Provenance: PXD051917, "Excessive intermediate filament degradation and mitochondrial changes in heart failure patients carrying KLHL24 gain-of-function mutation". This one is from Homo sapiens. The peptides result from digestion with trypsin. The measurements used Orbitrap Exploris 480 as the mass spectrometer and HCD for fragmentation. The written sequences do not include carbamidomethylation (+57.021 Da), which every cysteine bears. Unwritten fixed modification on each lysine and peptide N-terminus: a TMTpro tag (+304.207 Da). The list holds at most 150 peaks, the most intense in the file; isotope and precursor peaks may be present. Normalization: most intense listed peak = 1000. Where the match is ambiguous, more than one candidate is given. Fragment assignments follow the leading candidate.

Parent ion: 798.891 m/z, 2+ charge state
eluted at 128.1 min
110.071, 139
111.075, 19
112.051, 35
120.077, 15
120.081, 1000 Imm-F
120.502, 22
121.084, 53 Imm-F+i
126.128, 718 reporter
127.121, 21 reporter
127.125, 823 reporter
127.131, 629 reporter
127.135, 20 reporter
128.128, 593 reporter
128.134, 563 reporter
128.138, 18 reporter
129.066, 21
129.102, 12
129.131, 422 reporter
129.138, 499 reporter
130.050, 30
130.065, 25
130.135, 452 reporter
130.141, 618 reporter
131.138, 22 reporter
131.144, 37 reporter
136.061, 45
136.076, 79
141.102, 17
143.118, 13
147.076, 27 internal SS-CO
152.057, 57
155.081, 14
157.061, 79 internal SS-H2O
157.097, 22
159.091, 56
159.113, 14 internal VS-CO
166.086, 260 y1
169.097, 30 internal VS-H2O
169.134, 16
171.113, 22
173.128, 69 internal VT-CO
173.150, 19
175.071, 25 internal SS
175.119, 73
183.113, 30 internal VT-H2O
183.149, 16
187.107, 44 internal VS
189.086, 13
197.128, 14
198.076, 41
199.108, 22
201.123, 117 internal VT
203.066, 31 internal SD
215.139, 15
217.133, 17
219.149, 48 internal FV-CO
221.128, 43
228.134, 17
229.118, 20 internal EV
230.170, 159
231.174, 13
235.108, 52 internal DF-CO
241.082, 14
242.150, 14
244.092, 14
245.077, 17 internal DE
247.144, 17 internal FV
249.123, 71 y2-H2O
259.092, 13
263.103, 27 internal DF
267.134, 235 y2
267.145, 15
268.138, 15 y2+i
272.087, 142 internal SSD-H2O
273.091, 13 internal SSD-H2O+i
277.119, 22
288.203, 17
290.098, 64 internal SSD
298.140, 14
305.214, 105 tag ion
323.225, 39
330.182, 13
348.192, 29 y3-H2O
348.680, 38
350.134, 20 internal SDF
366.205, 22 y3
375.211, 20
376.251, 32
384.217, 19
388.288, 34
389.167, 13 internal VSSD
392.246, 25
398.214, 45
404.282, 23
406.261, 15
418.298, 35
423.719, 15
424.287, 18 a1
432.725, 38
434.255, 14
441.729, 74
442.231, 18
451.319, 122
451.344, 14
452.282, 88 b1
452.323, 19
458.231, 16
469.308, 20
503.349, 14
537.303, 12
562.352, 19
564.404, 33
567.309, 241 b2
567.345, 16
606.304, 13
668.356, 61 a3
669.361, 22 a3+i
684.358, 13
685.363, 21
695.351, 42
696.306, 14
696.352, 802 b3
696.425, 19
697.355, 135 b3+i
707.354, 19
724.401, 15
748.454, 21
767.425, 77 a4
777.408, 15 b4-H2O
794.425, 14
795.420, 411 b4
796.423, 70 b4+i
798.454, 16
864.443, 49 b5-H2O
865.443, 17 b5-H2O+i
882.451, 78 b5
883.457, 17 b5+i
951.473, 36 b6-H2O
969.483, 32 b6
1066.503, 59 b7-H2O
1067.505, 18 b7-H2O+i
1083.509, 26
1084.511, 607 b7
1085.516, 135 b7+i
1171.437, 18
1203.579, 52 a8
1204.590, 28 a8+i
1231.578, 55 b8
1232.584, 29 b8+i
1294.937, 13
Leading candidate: FDEVSSDFVTF
Estimated probability: 99%
Lower-ranked matches: none in contention
Formula: C68[13C]7H106N12[15N]2O24 | Calculated monoisotopic mass: 1595.7680 Da | Matched intensity: 83% | Bonds covered: 10 of 10 | Observed mass: 1595.767 Da | Termini: one end was not made by the enzyme | Stretches of unproven order: none